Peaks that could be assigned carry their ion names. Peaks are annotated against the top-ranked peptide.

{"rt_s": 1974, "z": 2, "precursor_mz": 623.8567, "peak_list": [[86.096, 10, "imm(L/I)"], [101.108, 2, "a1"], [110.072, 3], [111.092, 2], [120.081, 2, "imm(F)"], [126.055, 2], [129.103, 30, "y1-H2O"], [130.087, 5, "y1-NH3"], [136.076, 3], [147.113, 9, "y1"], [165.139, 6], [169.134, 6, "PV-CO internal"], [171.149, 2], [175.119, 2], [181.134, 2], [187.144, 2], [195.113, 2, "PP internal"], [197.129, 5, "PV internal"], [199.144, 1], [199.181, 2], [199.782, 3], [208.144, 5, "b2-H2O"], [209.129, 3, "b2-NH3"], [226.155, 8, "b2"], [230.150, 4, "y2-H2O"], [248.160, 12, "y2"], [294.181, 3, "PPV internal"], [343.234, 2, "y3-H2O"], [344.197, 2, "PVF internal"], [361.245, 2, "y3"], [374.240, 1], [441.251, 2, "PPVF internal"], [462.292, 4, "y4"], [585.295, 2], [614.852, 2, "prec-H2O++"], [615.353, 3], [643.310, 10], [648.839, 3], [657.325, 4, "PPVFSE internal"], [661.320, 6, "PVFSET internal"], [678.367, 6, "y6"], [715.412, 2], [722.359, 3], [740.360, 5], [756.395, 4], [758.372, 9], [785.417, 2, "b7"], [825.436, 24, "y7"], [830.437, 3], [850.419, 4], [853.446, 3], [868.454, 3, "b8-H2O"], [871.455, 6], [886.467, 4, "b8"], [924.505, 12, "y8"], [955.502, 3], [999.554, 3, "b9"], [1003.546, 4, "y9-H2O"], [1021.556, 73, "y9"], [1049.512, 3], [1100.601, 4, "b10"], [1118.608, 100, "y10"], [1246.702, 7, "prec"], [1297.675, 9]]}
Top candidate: KPPVFSETITK [firm]
Mods: none
Chemical formula: C58H95N13O17
Bond coverage: 9 of 10
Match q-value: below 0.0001
Stretches of unproven order: S6-E7

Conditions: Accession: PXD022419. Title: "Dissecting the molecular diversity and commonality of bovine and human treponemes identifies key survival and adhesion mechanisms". Proteolysis: trypsin. The experiment used Q Exactive as its mass spectrometer.